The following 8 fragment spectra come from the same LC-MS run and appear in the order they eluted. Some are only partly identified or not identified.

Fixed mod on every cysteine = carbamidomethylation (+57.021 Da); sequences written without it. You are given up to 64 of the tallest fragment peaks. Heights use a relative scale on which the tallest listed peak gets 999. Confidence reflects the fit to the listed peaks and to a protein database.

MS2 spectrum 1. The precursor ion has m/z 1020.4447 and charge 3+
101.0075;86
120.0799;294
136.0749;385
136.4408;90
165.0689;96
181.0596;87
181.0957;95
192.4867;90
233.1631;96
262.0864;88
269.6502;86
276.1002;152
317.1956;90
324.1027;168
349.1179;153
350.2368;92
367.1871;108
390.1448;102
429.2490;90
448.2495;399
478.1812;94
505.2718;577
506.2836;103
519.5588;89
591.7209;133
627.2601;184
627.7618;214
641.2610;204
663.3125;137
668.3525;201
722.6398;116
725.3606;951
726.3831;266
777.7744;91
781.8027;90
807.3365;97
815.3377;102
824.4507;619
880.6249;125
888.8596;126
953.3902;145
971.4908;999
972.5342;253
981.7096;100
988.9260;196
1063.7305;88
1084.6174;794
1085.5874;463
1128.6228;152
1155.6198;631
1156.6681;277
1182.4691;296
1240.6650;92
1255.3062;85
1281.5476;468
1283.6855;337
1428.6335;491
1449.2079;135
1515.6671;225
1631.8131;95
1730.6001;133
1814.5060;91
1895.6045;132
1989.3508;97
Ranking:
- YCGSGFHGSDNVFSNM[Oxidation]QALFVGYGPGFK - fairly high
Theoretical neutral mass: 3058.3378 Da; Cleavages seen: 13 of 27; Protein's organism: Homo sapiens; Precursor neutral mass: 3058.312 Da; Order not shown by the fragments: Y1-C2, G3-N11, S14-N15, A18-L19, P25-K28
Fragment ions:
101.0075;86 "n/a"
120.0799;294 "imm(F)"
136.0749;385 "imm(Y)"
136.4408;90 "n/a"
165.0689;96 "n/a"
181.0596;87 "n/a"
181.0957;95 "n/a"
192.4867;90 "n/a"
233.1631;96 "n/a"
262.0864;88 "n/a"
269.6502;86 "n/a"
276.1002;152 "n/a"
317.1956;90 "n/a"
324.1027;168 "b2"
349.1179;153 "int(SNM[Oxidation])"
350.2368;92 "n/a"
367.1871;108 "n/a"
390.1448;102 "int(NM[Oxidation]Q)"
429.2490;90 "n/a"
448.2495;399 "y4"
478.1812;94 "n/a"
505.2718;577 "y5"
506.2836;103 "n/a"
519.5588;89 "n/a"
591.7209;133 "b11^2+"
627.2601;184 "n/a"
627.7618;214 "n/a"
641.2610;204 "b12^2+"
663.3125;137 "n/a"
668.3525;201 "y6"
722.6398;116 "n/a"
725.3606;951 "y7"
726.3831;266 "n/a"
777.7744;91 "n/a"
781.8027;90 "n/a"
807.3365;97 "n/a"
815.3377;102 "b15^2+"
824.4507;619 "y8"
880.6249;125 "n/a"
888.8596;126 "b16^2+"
953.3902;145 "n/a"
971.4908;999 "y9"
972.5342;253 "n/a"
981.7096;100 "n/a"
988.9260;196 "n/a"
1063.7305;88 "n/a"
1084.6174;794 "n/a"
1085.5874;463 "n/a"
1128.6228;152 "n/a"
1155.6198;631 "y11"
1156.6681;277 "n/a"
1182.4691;296 "n/a"
1240.6650;92 "n/a"
1255.3062;85 "n/a"
1281.5476;468 "n/a"
1283.6855;337 "y12"
1428.6335;491 "n/a"
1449.2079;135 "n/a"
1515.6671;225 "n/a"
1631.8131;95 "y15"
1730.6001;133 "n/a"
1814.5060;91 "n/a"
1895.6045;132 "n/a"
1989.3508;97 "n/a"

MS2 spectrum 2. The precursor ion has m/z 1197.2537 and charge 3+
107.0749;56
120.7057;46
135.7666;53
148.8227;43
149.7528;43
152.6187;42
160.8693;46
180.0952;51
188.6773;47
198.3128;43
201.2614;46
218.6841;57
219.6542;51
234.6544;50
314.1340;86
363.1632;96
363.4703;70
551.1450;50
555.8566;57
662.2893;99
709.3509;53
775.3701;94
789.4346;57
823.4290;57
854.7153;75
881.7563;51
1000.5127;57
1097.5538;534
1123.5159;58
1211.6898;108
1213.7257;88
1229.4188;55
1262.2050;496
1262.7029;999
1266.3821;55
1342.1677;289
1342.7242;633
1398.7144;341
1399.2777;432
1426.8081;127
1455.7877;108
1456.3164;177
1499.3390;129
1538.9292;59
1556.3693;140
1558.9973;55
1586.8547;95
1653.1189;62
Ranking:
- ETTFNSLLCPSGGEVSEELSLKLPPNVVEESAR via the M+1 peak - low
- ETTFN[Deamidated]SLLCPSGGEVSEELSLKLPPNVVEESAR - very low
Precursor neutral mass: 3588.739 Da (M+1 peak)
Fragment ions (best match):
107.0749;56 "n/a"
120.7057;46 "n/a"
135.7666;53 "n/a"
148.8227;43 "n/a"
149.7528;43 "n/a"
152.6187;42 "n/a"
160.8693;46 "n/a"
180.0952;51 "n/a"
188.6773;47 "n/a"
198.3128;43 "n/a"
201.2614;46 "n/a"
218.6841;57 "n/a"
219.6542;51 "n/a"
234.6544;50 "n/a"
314.1340;86 "b3-H2O"
363.1632;96 "int(TFN)"
363.4703;70 "n/a"
551.1450;50 "n/a"
555.8566;57 "n/a"
662.2893;99 "b6-H2O"
709.3509;53 "n/a"
775.3701;94 "b7-H2O"
789.4346;57 "n/a"
823.4290;57 "n/a"
854.7153;75 "n/a"
881.7563;51 "n/a"
1000.5127;57 "y9"
1097.5538;534 "y10"
1123.5159;58 "n/a"
1211.6898;108 "n/a"
1213.7257;88 "n/a"
1229.4188;55 "n/a"
1262.2050;496 "n/a"
1262.7029;999 "n/a"
1266.3821;55 "n/a"
1342.1677;289 "y25^2+"
1342.7242;633 "n/a"
1398.7144;341 "y26^2+"
1399.2777;432 "n/a"
1426.8081;127 "n/a"
1455.7877;108 "n/a"
1456.3164;177 "n/a"
1499.3390;129 "n/a"
1538.9292;59 "n/a"
1556.3693;140 "n/a"
1558.9973;55 "n/a"
1586.8547;95 "n/a"
1653.1189;62 "n/a"

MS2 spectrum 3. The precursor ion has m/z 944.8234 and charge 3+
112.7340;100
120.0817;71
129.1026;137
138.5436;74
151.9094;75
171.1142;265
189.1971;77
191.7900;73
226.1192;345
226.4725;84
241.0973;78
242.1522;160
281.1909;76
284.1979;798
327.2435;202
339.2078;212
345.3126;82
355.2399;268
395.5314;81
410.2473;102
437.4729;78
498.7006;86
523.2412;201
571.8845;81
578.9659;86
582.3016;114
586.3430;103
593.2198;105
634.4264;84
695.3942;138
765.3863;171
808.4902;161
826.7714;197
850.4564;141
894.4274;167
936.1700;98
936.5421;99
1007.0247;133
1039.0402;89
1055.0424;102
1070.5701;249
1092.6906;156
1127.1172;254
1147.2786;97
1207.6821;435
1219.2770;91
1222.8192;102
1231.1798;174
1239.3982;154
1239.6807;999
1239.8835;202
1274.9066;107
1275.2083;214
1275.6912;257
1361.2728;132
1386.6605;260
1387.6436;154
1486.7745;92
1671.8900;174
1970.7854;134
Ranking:
- LGIAPQIQDLLGKVDFTEEEISNM[Oxidation]R - low
Precursor neutral mass: 2831.448 Da
Fragment ions:
112.7340;100 "n/a"
120.0817;71 "imm(F)"
129.1026;137 "n/a"
138.5436;74 "n/a"
151.9094;75 "n/a"
171.1142;265 "b2"
189.1971;77 "n/a"
191.7900;73 "n/a"
226.1192;345 "n/a"
226.4725;84 "n/a"
241.0973;78 "n/a"
242.1522;160 "n/a"
281.1909;76 "n/a"
284.1979;798 "b3"
327.2435;202 "n/a"
339.2078;212 "n/a"
345.3126;82 "n/a"
355.2399;268 "b4"
395.5314;81 "n/a"
410.2473;102 "n/a"
437.4729;78 "n/a"
498.7006;86 "n/a"
523.2412;201 "n/a"
571.8845;81 "n/a"
578.9659;86 "n/a"
582.3016;114 "n/a"
586.3430;103 "n/a"
593.2198;105 "n/a"
634.4264;84 "n/a"
695.3942;138 "n/a"
765.3863;171 "n/a"
808.4902;161 "n/a"
826.7714;197 "n/a"
850.4564;141 "n/a"
894.4274;167 "n/a"
936.1700;98 "n/a"
936.5421;99 "n/a"
1007.0247;133 "n/a"
1039.0402;89 "n/a"
1055.0424;102 "n/a"
1070.5701;249 "n/a"
1092.6906;156 "n/a"
1127.1172;254 "n/a"
1147.2786;97 "n/a"
1207.6821;435 "n/a"
1219.2770;91 "n/a"
1222.8192;102 "n/a"
1231.1798;174 "n/a"
1239.3982;154 "n/a"
1239.6807;999 "n/a"
1239.8835;202 "n/a"
1274.9066;107 "n/a"
1275.2083;214 "n/a"
1275.6912;257 "n/a"
1361.2728;132 "n/a"
1386.6605;260 "n/a"
1387.6436;154 "n/a"
1486.7745;92 "n/a"
1671.8900;174 "n/a"
1970.7854;134 "n/a"

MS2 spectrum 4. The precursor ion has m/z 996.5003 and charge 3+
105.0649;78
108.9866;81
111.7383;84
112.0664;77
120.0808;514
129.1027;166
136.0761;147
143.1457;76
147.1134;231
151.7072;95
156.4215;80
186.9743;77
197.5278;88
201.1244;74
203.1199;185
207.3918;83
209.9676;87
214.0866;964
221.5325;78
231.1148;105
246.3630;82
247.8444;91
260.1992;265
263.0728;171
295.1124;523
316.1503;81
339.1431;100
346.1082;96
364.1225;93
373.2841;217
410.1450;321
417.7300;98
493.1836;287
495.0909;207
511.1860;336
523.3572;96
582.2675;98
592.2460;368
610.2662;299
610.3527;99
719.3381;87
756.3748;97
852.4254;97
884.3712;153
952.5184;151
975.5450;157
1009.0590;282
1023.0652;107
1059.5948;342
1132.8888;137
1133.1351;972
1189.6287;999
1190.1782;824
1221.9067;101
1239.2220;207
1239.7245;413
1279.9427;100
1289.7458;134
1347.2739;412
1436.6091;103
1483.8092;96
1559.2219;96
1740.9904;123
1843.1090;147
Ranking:
- FM[Oxidation]DTVIFTLYNYASNQREEYLLLK - fairly high
Theoretical neutral mass: 2986.4786 Da; Cleavages seen: 7 of 23; Protein's organism: Homo sapiens; Precursor neutral mass: 2986.479 Da; Order not shown by the fragments: F1-M2, I6-L21
Fragment ions:
105.0649;78 "n/a"
108.9866;81 "n/a"
111.7383;84 "n/a"
112.0664;77 "n/a"
120.0808;514 "imm(F)"
129.1027;166 "y1-H2O"
136.0761;147 "imm(Y)"
143.1457;76 "n/a"
147.1134;231 "y1"
151.7072;95 "n/a"
156.4215;80 "n/a"
186.9743;77 "n/a"
197.5278;88 "n/a"
201.1244;74 "n/a"
203.1199;185 "n/a"
207.3918;83 "n/a"
209.9676;87 "n/a"
214.0866;964 "n/a"
221.5325;78 "n/a"
231.1148;105 "b2-CH4SO"
246.3630;82 "n/a"
247.8444;91 "n/a"
260.1992;265 "y2"
263.0728;171 "n/a"
295.1124;523 "b2"
316.1503;81 "int(DTV)"
339.1431;100 "n/a"
346.1082;96 "int(M[Oxidation]DT-H2O)"
364.1225;93 "int(M[Oxidation]DT)"
373.2841;217 "y3"
410.1450;321 "b3"
417.7300;98 "n/a"
493.1836;287 "b4-H2O"
495.0909;207 "n/a"
511.1860;336 "b4"
523.3572;96 "n/a"
582.2675;98 "a5"
592.2460;368 "b5-H2O"
610.2662;299 "b5"
610.3527;99 "n/a"
719.3381;87 "n/a"
756.3748;97 "n/a"
852.4254;97 "n/a"
884.3712;153 "n/a"
952.5184;151 "n/a"
975.5450;157 "n/a"
1009.0590;282 "n/a"
1023.0652;107 "n/a"
1059.5948;342 "n/a"
1132.8888;137 "n/a"
1133.1351;972 "n/a"
1189.6287;999 "y19^2+"
1190.1782;824 "n/a"
1221.9067;101 "n/a"
1239.2220;207 "n/a"
1239.7245;413 "n/a"
1279.9427;100 "n/a"
1289.7458;134 "n/a"
1347.2739;412 "n/a"
1436.6091;103 "n/a"
1483.8092;96 "n/a"
1559.2219;96 "n/a"
1740.9904;123 "n/a"
1843.1090;147 "n/a"

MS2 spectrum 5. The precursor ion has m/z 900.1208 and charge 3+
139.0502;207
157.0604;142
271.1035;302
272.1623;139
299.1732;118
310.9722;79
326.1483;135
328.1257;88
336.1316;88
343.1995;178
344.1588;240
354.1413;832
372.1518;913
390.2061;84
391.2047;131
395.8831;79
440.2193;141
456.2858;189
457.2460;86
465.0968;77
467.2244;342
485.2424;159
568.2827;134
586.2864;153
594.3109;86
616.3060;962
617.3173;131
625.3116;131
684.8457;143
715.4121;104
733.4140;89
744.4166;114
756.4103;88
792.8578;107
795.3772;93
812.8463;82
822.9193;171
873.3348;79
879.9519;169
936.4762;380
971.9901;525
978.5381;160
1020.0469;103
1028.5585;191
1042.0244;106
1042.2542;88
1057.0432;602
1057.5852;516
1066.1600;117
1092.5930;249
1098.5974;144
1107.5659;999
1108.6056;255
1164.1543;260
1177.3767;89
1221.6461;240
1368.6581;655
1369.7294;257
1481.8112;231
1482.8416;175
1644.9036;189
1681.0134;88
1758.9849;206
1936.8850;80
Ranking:
- [Acetyl]-GGNTLTGLALNYIFENSFKPEAGSR - fairly high
Theoretical neutral mass: 2697.3398 Da; Cleavages seen: 11 of 24; Protein's organism: Homo sapiens; Precursor neutral mass: 2697.341 Da; Order not shown by the fragments: G1-G2, G7-L8, L10-N11, Y12-I13, F14-K19, P20-E21, A22-R25
Fragment ions:
139.0502;207 "b2-H2O"
157.0604;142 "b2"
271.1035;302 "b3"
272.1623;139 "int(LTG)"
299.1732;118 "int(ALN)"
310.9722;79 "n/a"
326.1483;135 "n/a"
328.1257;88 "n/a"
336.1316;88 "n/a"
343.1995;178 "int(TGLA)"
344.1588;240 "a4"
354.1413;832 "b4-H2O"
372.1518;913 "b4"
390.2061;84 "y4"
391.2047;131 "n/a"
395.8831;79 "n/a"
440.2193;141 "n/a"
456.2858;189 "n/a"
457.2460;86 "n/a"
465.0968;77 "n/a"
467.2244;342 "b5-H2O"
485.2424;159 "b5"
568.2827;134 "b6-H2O"
586.2864;153 "b6"
594.3109;86 "n/a"
616.3060;962 "y6"
617.3173;131 "n/a"
625.3116;131 "n/a"
684.8457;143 "n/a"
715.4121;104 "n/a"
733.4140;89 "n/a"
744.4166;114 "n/a"
756.4103;88 "n/a"
792.8578;107 "n/a"
795.3772;93 "n/a"
812.8463;82 "n/a"
822.9193;171 "y14^2+"
873.3348;79 "n/a"
879.9519;169 "n/a"
936.4762;380 "y16^2+"
971.9901;525 "y17^2+"
978.5381;160 "n/a"
1020.0469;103 "n/a"
1028.5585;191 "n/a"
1042.0244;106 "b19^2+"
1042.2542;88 "n/a"
1057.0432;602 "y19^2+"
1057.5852;516 "n/a"
1066.1600;117 "n/a"
1092.5930;249 "n/a"
1098.5974;144 "n/a"
1107.5659;999 "y20^2+"
1108.6056;255 "n/a"
1164.1543;260 "n/a"
1177.3767;89 "n/a"
1221.6461;240 "n/a"
1368.6581;655 "y12"
1369.7294;257 "n/a"
1481.8112;231 "n/a"
1482.8416;175 "n/a"
1644.9036;189 "n/a"
1681.0134;88 "n/a"
1758.9849;206 "n/a"
1936.8850;80 "n/a"

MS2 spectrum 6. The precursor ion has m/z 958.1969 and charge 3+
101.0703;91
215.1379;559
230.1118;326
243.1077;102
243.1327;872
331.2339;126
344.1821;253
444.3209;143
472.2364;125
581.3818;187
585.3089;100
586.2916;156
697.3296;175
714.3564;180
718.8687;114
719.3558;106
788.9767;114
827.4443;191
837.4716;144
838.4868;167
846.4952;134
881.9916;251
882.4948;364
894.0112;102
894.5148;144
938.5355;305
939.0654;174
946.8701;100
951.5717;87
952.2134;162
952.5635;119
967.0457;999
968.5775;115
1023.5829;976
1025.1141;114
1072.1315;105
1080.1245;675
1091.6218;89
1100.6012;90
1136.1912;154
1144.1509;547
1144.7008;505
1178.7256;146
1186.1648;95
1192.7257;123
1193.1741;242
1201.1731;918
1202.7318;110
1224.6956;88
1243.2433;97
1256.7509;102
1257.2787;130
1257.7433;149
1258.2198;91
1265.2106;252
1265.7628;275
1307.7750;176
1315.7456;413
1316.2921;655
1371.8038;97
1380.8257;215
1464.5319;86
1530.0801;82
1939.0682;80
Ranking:
- IETQNQLLGIADRLEAGLEQVHLALK - high
Theoretical neutral mass: 2871.5818 Da; Cleavages seen: 13 of 25; Protein's organism: Homo sapiens; Precursor neutral mass: 2871.569 Da; Order not shown by the fragments: I1-E2, A11-D12, R13-V21, A24-K26
Fragment ions:
101.0703;91 "imm(Q)"
215.1379;559 "a2"
230.1118;326 "int(TQ)"
243.1077;102 "int(QN)"
243.1327;872 "b2"
331.2339;126 "y3"
344.1821;253 "b3"
444.3209;143 "y4"
472.2364;125 "b4"
581.3818;187 "y5"
585.3089;100 "n/a"
586.2916;156 "b5"
697.3296;175 "n/a"
714.3564;180 "n/a"
718.8687;114 "n/a"
719.3558;106 "n/a"
788.9767;114 "y14^2+"
827.4443;191 "n/a"
837.4716;144 "y15-H2O^2+"
838.4868;167 "n/a"
846.4952;134 "n/a"
881.9916;251 "y16^2+"
882.4948;364 "y16^2+ M+1"
894.0112;102 "n/a"
894.5148;144 "n/a"
938.5355;305 "y17^2+"
939.0654;174 "n/a"
946.8701;100 "n/a"
951.5717;87 "n/a"
952.2134;162 "precursor-H2O^3+"
952.5635;119 "n/a"
967.0457;999 "y18^2+"
968.5775;115 "n/a"
1023.5829;976 "y19^2+"
1025.1141;114 "n/a"
1072.1315;105 "n/a"
1080.1245;675 "y20^2+"
1091.6218;89 "n/a"
1100.6012;90 "n/a"
1136.1912;154 "n/a"
1144.1509;547 "y21^2+"
1144.7008;505 "n/a"
1178.7256;146 "n/a"
1186.1648;95 "n/a"
1192.7257;123 "n/a"
1193.1741;242 "n/a"
1201.1731;918 "y22^2+"
1202.7318;110 "n/a"
1224.6956;88 "n/a"
1243.2433;97 "n/a"
1256.7509;102 "n/a"
1257.2787;130 "n/a"
1257.7433;149 "n/a"
1258.2198;91 "n/a"
1265.2106;252 "y23^2+"
1265.7628;275 "n/a"
1307.7750;176 "n/a"
1315.7456;413 "y24^2+"
1316.2921;655 "n/a"
1371.8038;97 "n/a"
1380.8257;215 "n/a"
1464.5319;86 "n/a"
1530.0801;82 "n/a"
1939.0682;80 "n/a"

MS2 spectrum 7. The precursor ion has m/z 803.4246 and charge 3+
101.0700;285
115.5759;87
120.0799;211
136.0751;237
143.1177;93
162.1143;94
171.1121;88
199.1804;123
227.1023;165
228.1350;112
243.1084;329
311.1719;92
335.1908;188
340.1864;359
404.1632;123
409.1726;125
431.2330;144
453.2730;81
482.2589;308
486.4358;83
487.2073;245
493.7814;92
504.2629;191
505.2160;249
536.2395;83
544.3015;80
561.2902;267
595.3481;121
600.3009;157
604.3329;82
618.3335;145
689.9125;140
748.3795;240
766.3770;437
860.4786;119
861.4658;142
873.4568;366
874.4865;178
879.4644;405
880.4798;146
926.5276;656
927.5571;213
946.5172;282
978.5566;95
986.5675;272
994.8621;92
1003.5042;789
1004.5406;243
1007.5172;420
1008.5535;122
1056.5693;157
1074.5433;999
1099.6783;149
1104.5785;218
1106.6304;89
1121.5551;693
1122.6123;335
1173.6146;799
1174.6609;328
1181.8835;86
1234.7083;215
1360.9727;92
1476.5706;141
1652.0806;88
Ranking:
- FPLGSYTIQNIVAGSTYLFSTK via the M+1 peak - fairly high
Theoretical neutral mass: 2406.2471 Da; Cleavages seen: 10 of 21; Protein's organism: Homo sapiens; Precursor neutral mass: 2407.252 Da (M+1 peak); Order not shown by the fragments: F1-T7, G14-Y17, S20-K22
Fragment ions:
101.0700;285 "imm(Q)"
115.5759;87 "n/a"
120.0799;211 "imm(F)"
136.0751;237 "imm(Y)"
143.1177;93 "int(LG-CO)"
162.1143;94 "n/a"
171.1121;88 "int(LG)"
199.1804;123 "n/a"
227.1023;165 "n/a"
228.1350;112 "int(NI)"
243.1084;329 "int(QN)"
311.1719;92 "n/a"
335.1908;188 "y3"
340.1864;359 "n/a"
404.1632;123 "n/a"
409.1726;125 "int(GSYT)"
431.2330;144 "n/a"
453.2730;81 "n/a"
482.2589;308 "y4"
486.4358;83 "n/a"
487.2073;245 "n/a"
493.7814;92 "n/a"
504.2629;191 "n/a"
505.2160;249 "n/a"
536.2395;83 "n/a"
544.3015;80 "n/a"
561.2902;267 "n/a"
595.3481;121 "y5"
600.3009;157 "n/a"
604.3329;82 "n/a"
618.3335;145 "n/a"
689.9125;140 "n/a"
748.3795;240 "n/a"
766.3770;437 "b7"
860.4786;119 "n/a"
861.4658;142 "n/a"
873.4568;366 "n/a"
874.4865;178 "n/a"
879.4644;405 "b8"
880.4798;146 "n/a"
926.5276;656 "n/a"
927.5571;213 "n/a"
946.5172;282 "n/a"
978.5566;95 "n/a"
986.5675;272 "n/a"
994.8621;92 "n/a"
1003.5042;789 "y9"
1004.5406;243 "n/a"
1007.5172;420 "b9"
1008.5535;122 "n/a"
1056.5693;157 "n/a"
1074.5433;999 "y10"
1099.6783;149 "n/a"
1104.5785;218 "n/a"
1106.6304;89 "n/a"
1121.5551;693 "b10"
1122.6123;335 "n/a"
1173.6146;799 "y11"
1174.6609;328 "n/a"
1181.8835;86 "n/a"
1234.7083;215 "n/a"
1360.9727;92 "n/a"
1476.5706;141 "n/a"
1652.0806;88 "n/a"

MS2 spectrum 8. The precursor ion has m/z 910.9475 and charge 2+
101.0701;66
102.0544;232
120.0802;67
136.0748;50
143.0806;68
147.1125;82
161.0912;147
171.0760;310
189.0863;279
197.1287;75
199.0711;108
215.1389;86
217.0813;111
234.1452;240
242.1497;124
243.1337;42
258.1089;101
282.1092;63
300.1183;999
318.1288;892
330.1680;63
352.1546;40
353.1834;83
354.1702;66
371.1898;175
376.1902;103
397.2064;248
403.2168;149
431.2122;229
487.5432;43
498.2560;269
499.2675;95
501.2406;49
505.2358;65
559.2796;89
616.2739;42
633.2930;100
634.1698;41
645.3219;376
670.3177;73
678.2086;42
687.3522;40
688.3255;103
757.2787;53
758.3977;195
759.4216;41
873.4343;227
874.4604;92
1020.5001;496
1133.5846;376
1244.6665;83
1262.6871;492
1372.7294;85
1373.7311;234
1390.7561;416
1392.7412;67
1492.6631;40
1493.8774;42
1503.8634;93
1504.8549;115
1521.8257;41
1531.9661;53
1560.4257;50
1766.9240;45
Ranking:
- TSEIQELFDIFTYSK - high
Theoretical neutral mass: 1819.8880 Da; Cleavages seen: 11 of 14; Protein's organism: Homo sapiens; Precursor neutral mass: 1819.880 Da; Order not shown by the fragments: T1-S2, Q5-E6, D9-I10
Fragment ions:
101.0701;66 "imm(Q)"
102.0544;232 "imm(E)"
120.0802;67 "imm(F)"
136.0748;50 "imm(Y)"
143.0806;68 "n/a"
147.1125;82 "y1"
161.0912;147 "a2"
171.0760;310 "b2-H2O"
189.0863;279 "b2"
197.1287;75 "n/a"
199.0711;108 "int(SE-H2O)"
215.1389;86 "int(EI-CO)"
217.0813;111 "int(SE)"
234.1452;240 "y2"
242.1497;124 "int(IQ)"
243.1337;42 "int(EI)"
258.1089;101 "int(QE)"
282.1092;63 "n/a"
300.1183;999 "b3-H2O"
318.1288;892 "b3"
330.1680;63 "int(SEI)"
352.1546;40 "n/a"
353.1834;83 "int(EIQ-H2O)"
354.1702;66 "n/a"
371.1898;175 "int(EIQ)"
376.1902;103 "n/a"
397.2064;248 "y3"
403.2168;149 "a4"
431.2122;229 "b4"
487.5432;43 "n/a"
498.2560;269 "y4"
499.2675;95 "n/a"
501.2406;49 "n/a"
505.2358;65 "n/a"
559.2796;89 "n/a"
616.2739;42 "n/a"
633.2930;100 "n/a"
634.1698;41 "n/a"
645.3219;376 "y5"
670.3177;73 "n/a"
678.2086;42 "n/a"
687.3522;40 "n/a"
688.3255;103 "n/a"
757.2787;53 "n/a"
758.3977;195 "n/a"
759.4216;41 "n/a"
873.4343;227 "y7"
874.4604;92 "n/a"
1020.5001;496 "y8"
1133.5846;376 "y9"
1244.6665;83 "n/a"
1262.6871;492 "n/a"
1372.7294;85 "n/a"
1373.7311;234 "n/a"
1390.7561;416 "n/a"
1392.7412;67 "n/a"
1492.6631;40 "n/a"
1493.8774;42 "n/a"
1503.8634;93 "n/a"
1504.8549;115 "n/a"
1521.8257;41 "n/a"
1531.9661;53 "n/a"
1560.4257;50 "n/a"
1766.9240;45 "n/a"

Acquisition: Species sampled: Homo sapiens. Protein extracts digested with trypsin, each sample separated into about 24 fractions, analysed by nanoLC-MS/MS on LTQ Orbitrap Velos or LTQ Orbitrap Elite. Protease for the digest: trypsin. Fragmentation method: HCD.